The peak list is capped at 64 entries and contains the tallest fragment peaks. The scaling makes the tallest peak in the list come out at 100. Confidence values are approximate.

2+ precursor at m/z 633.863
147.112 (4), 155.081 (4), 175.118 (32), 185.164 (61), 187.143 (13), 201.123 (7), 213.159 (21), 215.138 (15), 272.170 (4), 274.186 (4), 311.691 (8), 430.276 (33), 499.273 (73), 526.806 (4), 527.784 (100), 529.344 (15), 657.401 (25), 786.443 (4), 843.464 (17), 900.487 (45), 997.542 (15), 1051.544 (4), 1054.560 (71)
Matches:
- LVGPGGEQVGVVR, confident
Matched intensity: 90%; Cleavages seen: 10 of 12; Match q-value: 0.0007; Order taken from the database: L1-V2, G10-V11
Fragment matches:
internal GP: 155.08
y1: 175.12
a2: 185.16
b2: 213.16
y2: 274.19
y4: 430.28
y10²⁺: 499.27
y11²⁺: 527.78
y5: 529.34
y6: 657.40
y7: 786.44
y8: 843.46
y9: 900.49
y10: 997.54
y11: 1054.56

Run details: The protein sample was treated with trypsin for digestion. Note that the instrument was Q Exactive HF.